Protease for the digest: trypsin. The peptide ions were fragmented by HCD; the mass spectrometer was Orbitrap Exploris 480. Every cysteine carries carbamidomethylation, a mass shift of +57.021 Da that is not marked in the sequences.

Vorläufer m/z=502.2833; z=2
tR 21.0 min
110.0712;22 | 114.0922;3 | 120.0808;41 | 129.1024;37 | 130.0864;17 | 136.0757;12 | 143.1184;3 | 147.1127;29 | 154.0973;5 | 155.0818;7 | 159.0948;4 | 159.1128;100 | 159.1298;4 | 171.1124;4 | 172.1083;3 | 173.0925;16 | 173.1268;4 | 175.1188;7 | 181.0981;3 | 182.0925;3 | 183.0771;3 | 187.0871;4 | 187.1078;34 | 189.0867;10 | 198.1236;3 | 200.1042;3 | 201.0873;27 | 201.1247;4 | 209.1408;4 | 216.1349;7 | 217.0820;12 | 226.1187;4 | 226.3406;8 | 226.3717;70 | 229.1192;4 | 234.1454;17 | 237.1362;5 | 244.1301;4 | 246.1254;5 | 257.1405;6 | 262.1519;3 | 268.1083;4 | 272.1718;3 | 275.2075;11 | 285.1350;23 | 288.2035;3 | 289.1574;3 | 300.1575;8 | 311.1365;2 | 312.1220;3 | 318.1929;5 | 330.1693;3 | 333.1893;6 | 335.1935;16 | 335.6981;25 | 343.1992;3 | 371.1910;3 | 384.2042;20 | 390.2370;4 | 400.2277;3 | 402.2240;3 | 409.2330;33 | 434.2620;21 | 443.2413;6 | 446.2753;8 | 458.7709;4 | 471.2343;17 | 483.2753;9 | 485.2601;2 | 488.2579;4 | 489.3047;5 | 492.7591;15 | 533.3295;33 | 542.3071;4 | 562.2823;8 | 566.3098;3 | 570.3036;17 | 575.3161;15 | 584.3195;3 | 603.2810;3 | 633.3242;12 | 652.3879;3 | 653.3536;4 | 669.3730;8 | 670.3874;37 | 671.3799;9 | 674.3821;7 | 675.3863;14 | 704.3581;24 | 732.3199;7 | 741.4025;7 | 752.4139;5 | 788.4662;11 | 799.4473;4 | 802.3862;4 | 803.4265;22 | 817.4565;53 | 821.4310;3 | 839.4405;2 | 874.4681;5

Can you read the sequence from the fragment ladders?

Charge 2+ and m/z 502.2833 put the neutral mass of the precursor at 1002.552 Da.

y ions: C-terminus first, starting mass water plus a proton (19.018):
y1 147.1127: +128.0949 = K
y2 234.1454: +87.0327 = S
y3 335.1935: +101.0481 = T
y4 434.2620: +99.0685 = V
y5 533.3295: +99.0675 = V
y6 670.3874: +137.0579 = H
y7 817.4565: +147.0691 = F
From the end of the y ladder to the whole peptide (MH+): 186.10 = a gap that may be S + V (this step gives no order)

Beginning at a proton (1.007), read the b ions from the N-terminus:
b2 187.1078: +186.1005 = a gap that may be S + V (this step gives no order)
b4 471.2343: +284.1265 = a gap that may be F + H (this step gives no order)
b5 570.3036: +99.0693 = V
b6 669.3730: +99.0694 = V
Beyond the last b ion, up to the whole peptide (MH+, less water): 316.18 = a gap, left open

Putting the steps together: {186.1005}FHVVTSK. This is not a full sequence.

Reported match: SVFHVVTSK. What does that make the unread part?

SV weighs 186.100, for the gap of 186.1005.
The whole peptide comes to 1002.550 Da, against 1002.552 measured.

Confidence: 99%
Peak identities: imm. H (110.0712) | imm. F (120.0808) | y1-H2O (129.1024) | y1-NH3 (130.0864) | y1 (147.1127) | a2 (159.1128) | int VT-CO (173.1268) | b2 (187.1078) | int TS (189.0867) | int VT (201.1247) | int HV-CO (209.1408) | y2-H2O (216.1349) | y2 (234.1454) | int HV (237.1362) | int FH-CO (257.1405) | int FH (285.1350) | y3 (335.1935) | y6 2+ (335.6981) | int VFH (384.2042) | y7-H2O 2+ (400.2277) | y7 2+ (409.2330) | y4 (434.2620) | a4 (443.2413) | y8 2+ (458.7709) | b4 (471.2343) | int VFHV (483.2753) | y5 (533.3295) | a5 (542.3071) | b5 (570.3036) | b6 (669.3730) | y6 (670.3874) | b7-H2O (752.4139) | y7-H2O (799.4473) | y7 (817.4565) | b8-H2O (839.4405)
Another precursor seems to contribute: QAEVELASR/2 at m/z 501.77, with y1 (175.1188) | b2 (200.1042) | y2 (262.1519) | y3 (333.1893) | y4 (446.2753) | y5 (575.3161) | y6 (674.3821) | y7 (803.4265) | y8 (874.4681)